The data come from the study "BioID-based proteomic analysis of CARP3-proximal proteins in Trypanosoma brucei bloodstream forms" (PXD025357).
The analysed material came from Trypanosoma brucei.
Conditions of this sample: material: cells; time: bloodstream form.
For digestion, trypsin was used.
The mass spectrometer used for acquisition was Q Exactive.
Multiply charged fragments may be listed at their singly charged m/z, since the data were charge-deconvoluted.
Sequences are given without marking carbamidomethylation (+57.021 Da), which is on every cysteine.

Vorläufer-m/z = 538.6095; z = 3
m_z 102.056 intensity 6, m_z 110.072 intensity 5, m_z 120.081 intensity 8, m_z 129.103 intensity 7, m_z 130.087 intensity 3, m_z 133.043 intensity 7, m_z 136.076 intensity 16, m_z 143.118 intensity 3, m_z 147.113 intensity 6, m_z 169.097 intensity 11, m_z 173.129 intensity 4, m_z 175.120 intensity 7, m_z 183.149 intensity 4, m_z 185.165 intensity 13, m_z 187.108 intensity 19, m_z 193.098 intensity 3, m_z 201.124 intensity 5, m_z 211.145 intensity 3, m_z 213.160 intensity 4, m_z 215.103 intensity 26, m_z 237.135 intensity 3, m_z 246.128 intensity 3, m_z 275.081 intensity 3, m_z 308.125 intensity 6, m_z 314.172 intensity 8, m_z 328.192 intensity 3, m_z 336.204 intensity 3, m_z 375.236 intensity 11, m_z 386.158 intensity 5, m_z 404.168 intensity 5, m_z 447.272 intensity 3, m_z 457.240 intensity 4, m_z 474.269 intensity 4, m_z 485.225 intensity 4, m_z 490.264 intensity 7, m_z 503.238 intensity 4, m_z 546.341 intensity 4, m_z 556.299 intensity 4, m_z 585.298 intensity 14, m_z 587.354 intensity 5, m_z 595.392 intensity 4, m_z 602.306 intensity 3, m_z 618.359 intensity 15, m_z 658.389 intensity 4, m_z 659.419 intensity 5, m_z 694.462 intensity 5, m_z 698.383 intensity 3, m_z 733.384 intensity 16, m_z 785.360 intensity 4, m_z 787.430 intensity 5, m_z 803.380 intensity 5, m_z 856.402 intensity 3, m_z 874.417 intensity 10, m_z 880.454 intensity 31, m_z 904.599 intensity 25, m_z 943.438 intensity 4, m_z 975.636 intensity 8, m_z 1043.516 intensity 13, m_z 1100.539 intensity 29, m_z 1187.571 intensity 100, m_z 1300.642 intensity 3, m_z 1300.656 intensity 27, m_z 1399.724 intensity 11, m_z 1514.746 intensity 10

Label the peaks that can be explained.
ion	m/z
y1 +R	175.120
y3 +SI	375.236
y4 +D	490.264
y5 +K	618.359
y6 +D	733.384
y7 +F	880.454
y8 +Y	1043.516
y9 +G	1100.539
y10 +S	1187.571
y11 +I	1300.656
y12 +V	1399.724
y13 +D	1514.746
b2 +VD	215.103
b3 +V	314.172
a2	187.108
int IS-CO	173.129
int VI-CO	185.165
int IS	201.124
int VI	213.160
int SGY	308.125
Imm-F	120.081
Imm-Y	136.076

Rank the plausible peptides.
- VDVISGYFDKDSIR (99%)

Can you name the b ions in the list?
b2 and b3.

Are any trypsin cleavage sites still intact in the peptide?
1 left uncut: after K10.